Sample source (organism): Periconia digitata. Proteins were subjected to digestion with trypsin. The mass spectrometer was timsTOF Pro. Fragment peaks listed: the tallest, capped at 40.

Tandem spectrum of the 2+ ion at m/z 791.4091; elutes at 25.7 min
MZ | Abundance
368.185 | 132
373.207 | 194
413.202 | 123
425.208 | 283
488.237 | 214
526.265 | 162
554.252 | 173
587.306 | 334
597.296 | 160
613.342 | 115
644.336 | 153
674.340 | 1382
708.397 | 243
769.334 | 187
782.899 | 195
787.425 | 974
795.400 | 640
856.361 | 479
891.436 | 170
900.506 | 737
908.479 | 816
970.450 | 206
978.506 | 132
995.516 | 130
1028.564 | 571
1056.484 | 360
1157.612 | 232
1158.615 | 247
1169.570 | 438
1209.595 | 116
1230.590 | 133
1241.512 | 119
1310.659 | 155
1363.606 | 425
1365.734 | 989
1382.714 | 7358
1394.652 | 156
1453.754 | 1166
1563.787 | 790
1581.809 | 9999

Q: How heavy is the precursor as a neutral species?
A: 1580.804 Da, where the mass equals 2 times (m/z − 1.00728).

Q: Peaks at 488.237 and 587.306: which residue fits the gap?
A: Here the gap is 99.069, a match for valine (V) with its residue mass of 99.068.

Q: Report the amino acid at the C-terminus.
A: Arginine, i.e. R.

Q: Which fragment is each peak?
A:
mz,ion
488.24,y4
587.31,y5
674.34,y6
787.43,y7
900.51,y8
1028.56,y9
1157.61,y10
1382.71,y12
1453.75,y13
425.21,b5
554.25,b6
795.40,b8
908.48,b9
995.52,b10
1209.60,b12
1310.66,b13
891.44,b9-NH3
782.90,precursor-NH3^2
1581.81,precursor
413.20,int(VDTP)
1158.62,y10 isotope

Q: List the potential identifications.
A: AGAPQEQLISVDTPR (confidence 0.99)

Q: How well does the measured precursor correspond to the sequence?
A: Theory gives m/z 791.4152; the error is then -7.7 ppm.